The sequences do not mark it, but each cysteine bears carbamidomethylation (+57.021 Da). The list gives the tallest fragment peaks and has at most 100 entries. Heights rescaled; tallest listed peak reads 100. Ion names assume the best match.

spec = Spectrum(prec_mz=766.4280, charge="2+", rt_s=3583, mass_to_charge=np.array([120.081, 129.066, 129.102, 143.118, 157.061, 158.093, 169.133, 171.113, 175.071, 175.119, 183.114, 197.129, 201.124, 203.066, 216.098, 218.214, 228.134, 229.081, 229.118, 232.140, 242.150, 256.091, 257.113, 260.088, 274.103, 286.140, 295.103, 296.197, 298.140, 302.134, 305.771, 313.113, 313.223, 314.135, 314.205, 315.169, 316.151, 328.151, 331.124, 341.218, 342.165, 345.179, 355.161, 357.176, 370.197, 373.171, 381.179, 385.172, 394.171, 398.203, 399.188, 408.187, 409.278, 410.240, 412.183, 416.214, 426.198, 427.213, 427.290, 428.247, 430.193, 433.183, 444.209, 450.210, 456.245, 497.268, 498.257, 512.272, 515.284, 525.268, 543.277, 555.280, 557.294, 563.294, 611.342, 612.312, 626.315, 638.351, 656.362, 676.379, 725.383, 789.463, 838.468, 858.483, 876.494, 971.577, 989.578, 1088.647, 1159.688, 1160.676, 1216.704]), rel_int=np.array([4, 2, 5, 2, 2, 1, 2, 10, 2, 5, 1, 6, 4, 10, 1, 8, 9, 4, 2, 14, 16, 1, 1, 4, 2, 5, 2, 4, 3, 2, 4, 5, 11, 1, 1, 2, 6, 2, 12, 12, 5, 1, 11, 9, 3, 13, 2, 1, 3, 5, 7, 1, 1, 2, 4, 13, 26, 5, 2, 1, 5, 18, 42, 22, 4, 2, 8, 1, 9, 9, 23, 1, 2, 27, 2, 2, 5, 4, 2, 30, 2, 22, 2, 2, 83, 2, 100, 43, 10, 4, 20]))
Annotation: 175.119 (y1 +R) | 232.140 (y2 +G) | 450.210 (y3 +W(+31.99)) | 563.294 (y4 +L) | 676.379 (y5 +L) | 789.463 (y6 +L) | 876.494 (y7 +S) | 989.578 (y8 +I) | 1088.647 (y9 +V) | 1159.688 (y10 +A) | 1216.704 (y11 +G) | 203.066 (b2 +SD) | 316.151 (b3 +L) | 373.171 (b4 +G) | 444.209 (b5 +A) | 543.277 (b6 +V) | 656.362 (b7 +I) | 158.093 (y1-17) | 433.183 (y3-17) | 858.483 (y7-18) | 298.140 (b3-18) | 355.161 (b4-18) | 426.198 (b5-18) | 525.268 (b6-18) | 638.351 (b7-18) | 725.383 (b8-18) | 838.468 (b9-18) | 175.071 (a2) | 345.179 (a4) | 416.214 (a5) | 515.284 (a6) | 129.066 (int(GA)) | 143.118 (int(LG-28)) | 171.113 (int(LG)) | 183.114 (int(IS-18)) | 201.124 (int(IS)) | 228.134 (int(GAV)) | 229.118 (int(DL)) | 242.150 (int(LGA)) | 286.140 (int(DLG)) | 296.197 (int(ISL-18)) | 314.205 (int(ISL)) | 341.218 (int(LGAV)) | 357.176 (int(DLGA)) | 427.290 (int(ISLL))
Suggested sequence: SDLGAVISLLLW(+31.99)GR, 0.90
Modifications: dioxidation on W12
Chemical formula: C69H114N18O21
Error: +0.6 ppm
Explained intensity: 80%
Backbone bonds with an ion: 12 of 13
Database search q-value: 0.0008
Protein match: Haptoglobin-related protein (HPR, P00739)
Location: 2-15
Taxon: Homo sapiens
Order taken from the database: S1-D2

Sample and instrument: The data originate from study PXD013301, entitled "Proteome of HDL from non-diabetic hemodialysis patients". The sample originates from Homo sapiens. Sample details: material: HDL from plasma; clinical group: hemodialysis, non-diabetic. The sample was digested using trypsin. The instrument in this experiment was Q Exactive.